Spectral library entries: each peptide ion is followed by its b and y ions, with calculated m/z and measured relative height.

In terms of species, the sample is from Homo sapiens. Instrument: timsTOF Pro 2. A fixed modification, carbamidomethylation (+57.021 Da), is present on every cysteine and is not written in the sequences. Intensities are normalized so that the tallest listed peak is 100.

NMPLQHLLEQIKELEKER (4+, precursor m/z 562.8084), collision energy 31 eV
432.257	53	y3
466.264	67	y7 2+
674.383	45	y5
707.899	54	y11 2+
764.441	100	y12 2+
803.426	47	y6
896.999	44	y14 2+
931.521	72	y7
1044.605	76	y8
1067.588	26	y17 2+
1414.790	36	y11

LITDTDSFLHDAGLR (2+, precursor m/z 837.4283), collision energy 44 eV
328.223	30	b3
345.224	34	y3
416.262	61	y4
443.250	100	b4
531.289	40	y5
544.298	14	b5
659.325	17	b6
668.347	35	y6
746.357	39	b7
781.432	30	y7
893.425	33	b8
928.500	54	y8
1006.509	4	b9
1015.532	36	y9
1130.559	51	y10
1143.568	11	b10
1231.607	5	y11
1258.595	17	b11
1329.632	28	b12
1346.634	40	y12
1447.681	14	y13

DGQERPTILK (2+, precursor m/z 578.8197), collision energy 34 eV
301.114	68	b3
571.381	41	y5
586.258	26	b5
727.482	36	y6
784.358	11	b7
856.525	12	y7
897.442	100	b8
1010.527	57	b9

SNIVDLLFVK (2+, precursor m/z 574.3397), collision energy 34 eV
315.166	85	b3
529.262	57	b5
734.445	100	y6
833.513	81	y7
946.597	80	y8

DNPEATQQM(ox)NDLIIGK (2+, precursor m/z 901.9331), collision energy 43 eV
230.077	53	b2
317.218	57	y3
430.302	100	y4
456.173	43	b4
527.210	58	b5
543.386	51	y5
628.257	56	b6
658.413	30	y6
756.316	23	b7
772.456	34	y7
884.374	35	b8
919.492	22	y8
1031.410	41	b9
1047.550	41	y9
1175.609	54	y10
1260.480	16	b11
1276.657	28	y11
1347.694	29	y12
1373.564	6	b12
1486.648	23	b13
1599.732	21	b14

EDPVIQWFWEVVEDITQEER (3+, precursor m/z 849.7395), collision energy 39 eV
554.282	100	b5
662.310	84	y5
1019.464	78	y8
1118.532	45	y9

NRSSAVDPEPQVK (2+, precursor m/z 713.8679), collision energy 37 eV
471.293	100	y4
697.388	44	y6
812.415	52	y7
911.483	66	y8
956.443	7	b9
982.520	44	y9
1069.552	63	y10
1156.584	53	y11

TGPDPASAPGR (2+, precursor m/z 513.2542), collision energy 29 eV
329.193	89	y3
371.156	90	b4
400.230	81	y4
487.262	87	y5
558.299	82	y6
655.352	100	y7
697.315	57	b8
770.379	75	y8
867.432	74	y9
924.453	12	y10

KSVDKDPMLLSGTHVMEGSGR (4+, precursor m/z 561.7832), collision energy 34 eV
430.230	38	b4
436.706	60	y8 2+
487.230	25	y9 2+
505.237	31	y5
558.325	45	b5
559.256	100	y11 2+
615.798	91	y12 2+
636.277	23	y6
636.337	6	b12 2+
672.340	39	y13 2+
673.352	51	b6
686.861	45	b13 2+
735.345	62	y7
737.861	56	y14 2+
786.387	44	y15 2+
872.404	42	y8
901.445	45	b8
965.461	31	y18 2+
1030.474	23	y10
1117.505	35	y11
1127.613	22	b10
1230.590	43	y12

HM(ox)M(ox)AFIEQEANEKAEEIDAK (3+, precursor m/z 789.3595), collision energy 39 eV
218.150	92	y2
333.177	94	y3
382.167	92	b6 2+
446.261	54	y4
503.174	55	b4
516.764	95	y9 2+
573.786	92	y10 2+
575.304	52	y5
609.304	75	y11 2+
650.242	98	b5
673.825	61	y12 2+
704.346	79	y6
732.300	48	b12 2+
737.855	100	y13 2+
763.327	34	b6
775.383	35	y7
858.918	98	y15 2+
892.369	61	b7
903.478	58	y8
932.452	71	y16 2+
960.909	49	b16 2+
1020.428	20	b8
1032.521	40	y9
1041.488	61	y18 2+
1074.964	67	b18 2+
1110.483	58	b19 2+
1115.006	71	y19 2+
1146.564	75	y10
1149.470	46	b9
1217.601	19	y11
1220.507	71	b10
1334.550	66	b11
1346.643	51	y12
1463.593	63	b12

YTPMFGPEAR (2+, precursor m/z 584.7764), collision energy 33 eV
472.251	51	y4
529.273	69	y5
676.341	100	y6
807.382	73	y7
904.435	97	y8
1005.482	38	y9

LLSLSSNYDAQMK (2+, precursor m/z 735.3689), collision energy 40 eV
227.175	47	b2
314.207	100	b3
477.249	56	y4
592.276	67	y5
755.339	40	y6
869.382	44	y7
956.414	25	y8
993.489	24	b9
1043.446	24	y9
1064.526	19	b10
1156.530	14	y10
1243.562	40	y11

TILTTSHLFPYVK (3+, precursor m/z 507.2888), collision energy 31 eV
452.258	51	y7 2+
495.774	55	y8 2+
506.297	85	y4
507.785	64	b9 2+
596.822	63	y10 2+
653.364	100	y11 2+
653.366	52	y5
754.409	9	b7
766.450	81	y6
903.509	37	y7
990.541	56	y8
1091.588	46	y9
1192.636	45	y10